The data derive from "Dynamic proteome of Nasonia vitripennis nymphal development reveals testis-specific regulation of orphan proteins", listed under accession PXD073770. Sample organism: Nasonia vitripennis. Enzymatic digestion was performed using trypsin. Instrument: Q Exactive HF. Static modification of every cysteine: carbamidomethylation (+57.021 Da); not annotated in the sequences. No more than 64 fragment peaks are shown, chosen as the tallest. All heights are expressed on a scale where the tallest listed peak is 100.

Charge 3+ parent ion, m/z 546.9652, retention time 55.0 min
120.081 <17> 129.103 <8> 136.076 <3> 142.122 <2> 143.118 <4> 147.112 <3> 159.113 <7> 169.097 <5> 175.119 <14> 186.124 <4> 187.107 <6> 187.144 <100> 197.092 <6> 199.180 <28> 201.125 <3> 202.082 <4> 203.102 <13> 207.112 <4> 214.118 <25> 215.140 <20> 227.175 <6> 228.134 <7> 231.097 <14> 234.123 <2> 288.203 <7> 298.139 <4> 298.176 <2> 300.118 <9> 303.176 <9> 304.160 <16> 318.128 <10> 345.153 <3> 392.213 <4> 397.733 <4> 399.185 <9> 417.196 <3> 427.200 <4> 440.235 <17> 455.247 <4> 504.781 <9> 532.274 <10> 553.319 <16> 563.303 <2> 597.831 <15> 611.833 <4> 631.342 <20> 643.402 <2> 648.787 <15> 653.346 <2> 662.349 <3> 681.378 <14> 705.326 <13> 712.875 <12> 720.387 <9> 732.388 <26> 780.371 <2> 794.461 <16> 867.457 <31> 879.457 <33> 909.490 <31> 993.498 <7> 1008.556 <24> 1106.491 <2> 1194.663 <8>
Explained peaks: int. SV-CO at 159.113 | int. SV-H2O at 169.097 | y(1) at 175.119 | int. SV at 187.107 | a(2) at 187.144 | int. TE-CO at 203.102 | b(2) at 215.140 | int. TE at 231.097 | b(3)-H2O at 298.176 | int. TES-H2O at 300.118 | y(2) at 303.176 | int. TES at 318.128 | y(6)^2 at 397.733 | int. TESV at 417.196 | y(3) at 440.235 | y(7)^2 at 455.247 | y(8)^2 at 504.781 | y(4) at 553.319 | y(10)^2 at 597.831 | y(11)-H2O^2 at 653.346 | y(11)^2 at 662.349 | y(5) at 681.378 | y(12)^2 at 712.875 | y(6) at 794.461 | y(7) at 909.490 | y(8) at 1008.556 | y(10) at 1194.663
Top candidate: TLTESVVDLQLHQR
Estimated confidence: 99%
Alternative assignments: none
Mods: none; Elemental formula: C70H119N21O24; Calculated mass: 1637.8737 Da; Mass error: +0.1 ppm; Backbone bonds with an ion: 11 of 13; Protein: Coronin (100121211, A0A7M7QSN5); Position in protein: 119-132; Order taken from the database: T1-L2, S5-V6